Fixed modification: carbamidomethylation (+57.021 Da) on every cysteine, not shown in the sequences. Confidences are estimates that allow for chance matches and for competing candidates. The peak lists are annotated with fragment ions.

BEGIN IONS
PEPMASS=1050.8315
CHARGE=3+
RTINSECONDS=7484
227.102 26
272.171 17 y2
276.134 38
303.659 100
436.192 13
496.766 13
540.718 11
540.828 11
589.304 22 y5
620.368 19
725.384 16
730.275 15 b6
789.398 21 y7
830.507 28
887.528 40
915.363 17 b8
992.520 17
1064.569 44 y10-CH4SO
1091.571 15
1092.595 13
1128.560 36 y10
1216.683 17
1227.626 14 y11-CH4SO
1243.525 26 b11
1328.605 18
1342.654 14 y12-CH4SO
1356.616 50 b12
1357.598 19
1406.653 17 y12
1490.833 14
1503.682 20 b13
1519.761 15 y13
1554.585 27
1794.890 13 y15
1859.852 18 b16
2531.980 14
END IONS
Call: (-17.03)-QRDSEMGQQSLLFQIDYPEIAEGIM(+15.99)PR
Probability correct: 0.90
Mods: cyclisation to pyroglutamate on the N-terminus and oxidation on M25 | Molecular formula: C136H212N36O46S2 | Theoretical neutral mass: 3149.4798 Da | Error: -2.3 ppm | Explained intensity: 43% | Bond coverage: 12 of 26 | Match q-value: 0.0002 | Species: Homo sapiens | Precursor neutral mass: 3149.473 Da | Stretches of unproven order: Q1-M6, G7-Q8, Q9-L11, P18-I20, A21-E22, G23-M25, P26-R27

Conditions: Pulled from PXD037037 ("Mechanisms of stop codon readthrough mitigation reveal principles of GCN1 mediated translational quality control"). Species listed for the study: Caenorhabditis elegans and Homo sapiens. The proteins were cleaved with trypsin. Peptides were fragmented with HCD and the spectra were recorded on Q Exactive HF.